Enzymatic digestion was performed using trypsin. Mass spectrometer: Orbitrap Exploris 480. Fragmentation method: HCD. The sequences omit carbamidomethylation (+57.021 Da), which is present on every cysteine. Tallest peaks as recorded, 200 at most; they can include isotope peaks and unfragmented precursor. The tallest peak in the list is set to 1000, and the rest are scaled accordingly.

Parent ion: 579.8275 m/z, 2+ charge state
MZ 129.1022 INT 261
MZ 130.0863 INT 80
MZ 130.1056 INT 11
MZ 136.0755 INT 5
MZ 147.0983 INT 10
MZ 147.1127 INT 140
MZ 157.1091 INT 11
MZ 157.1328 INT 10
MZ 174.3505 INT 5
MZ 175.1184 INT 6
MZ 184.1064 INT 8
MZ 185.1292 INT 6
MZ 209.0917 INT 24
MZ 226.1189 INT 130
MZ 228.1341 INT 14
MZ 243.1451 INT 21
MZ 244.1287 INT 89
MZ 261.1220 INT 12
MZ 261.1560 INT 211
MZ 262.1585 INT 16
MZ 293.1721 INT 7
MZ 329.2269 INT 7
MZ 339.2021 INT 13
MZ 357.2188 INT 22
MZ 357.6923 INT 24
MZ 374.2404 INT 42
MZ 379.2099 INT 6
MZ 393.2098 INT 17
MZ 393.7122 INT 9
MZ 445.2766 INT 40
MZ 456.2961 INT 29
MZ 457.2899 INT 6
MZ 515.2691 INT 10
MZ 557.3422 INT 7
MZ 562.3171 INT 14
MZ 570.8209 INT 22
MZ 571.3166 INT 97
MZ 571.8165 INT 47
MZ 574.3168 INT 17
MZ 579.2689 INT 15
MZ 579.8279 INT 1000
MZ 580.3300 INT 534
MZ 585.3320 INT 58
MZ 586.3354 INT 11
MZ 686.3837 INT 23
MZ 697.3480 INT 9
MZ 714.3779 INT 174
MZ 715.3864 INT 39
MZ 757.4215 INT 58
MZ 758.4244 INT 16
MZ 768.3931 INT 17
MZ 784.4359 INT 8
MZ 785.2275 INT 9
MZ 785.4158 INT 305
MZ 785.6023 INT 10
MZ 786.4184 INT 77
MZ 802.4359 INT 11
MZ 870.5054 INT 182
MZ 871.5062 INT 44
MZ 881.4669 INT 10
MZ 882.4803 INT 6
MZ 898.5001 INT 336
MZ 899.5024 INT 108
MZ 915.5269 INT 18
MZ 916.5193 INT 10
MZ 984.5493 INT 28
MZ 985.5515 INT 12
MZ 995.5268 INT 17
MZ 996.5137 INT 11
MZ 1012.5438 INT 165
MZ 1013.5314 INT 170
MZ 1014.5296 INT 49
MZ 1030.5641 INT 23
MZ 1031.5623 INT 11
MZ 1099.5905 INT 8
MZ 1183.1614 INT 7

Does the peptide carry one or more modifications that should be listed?
The answer is no.

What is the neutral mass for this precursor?
Evaluating 2 × (m/z − 1.00728) gives 1157.640 Da.

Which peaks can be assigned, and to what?
147.11: y(1)
261.16: y(2)
374.24: y(3)
445.28: y(4)
574.32: y(5)
802.44: y(7)
456.30: b(4)
585.33: b(5)
293.17: b(5)^2
714.38: b(6)
357.69: b(6)^2
785.42: b(7)
393.21: b(7)^2
898.50: b(8)
1012.54: b(9)
129.10: y(1)-H2O
130.09: y(1)-NH3
243.15: y(2)-H2O
244.13: y(2)-NH3
697.35: b(6)-NH3
768.39: b(7)-NH3
881.47: b(8)-NH3
995.53: b(9)-NH3
329.23: a(3)
557.34: a(5)
686.38: a(6)
757.42: a(7)
870.51: a(8)
984.55: a(9)
570.82: precursor-H2O^2
571.32: precursor-NH3^2
579.83: precursor^2
157.13: int(AL-CO)
185.13: int(AL)
228.13: int(LN)
130.11: y(1)-H2O M+1
262.16: y(2) M+1
393.71: b(7)^2 M+1
571.82: precursor-NH3^2 M+1
580.33: precursor^2 M+1
586.34: b(5) M+1
715.39: b(6) M+1
758.42: a(7) M+1
786.42: b(7) M+1
871.51: a(8) M+1
899.50: b(8) M+1
985.55: a(9) M+1

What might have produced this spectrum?
1. RSIVEEALNK (99%)

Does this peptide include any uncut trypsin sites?
Total missed: 1 (after R1).

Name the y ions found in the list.
y1, y2, y3, y4, y5 and y7.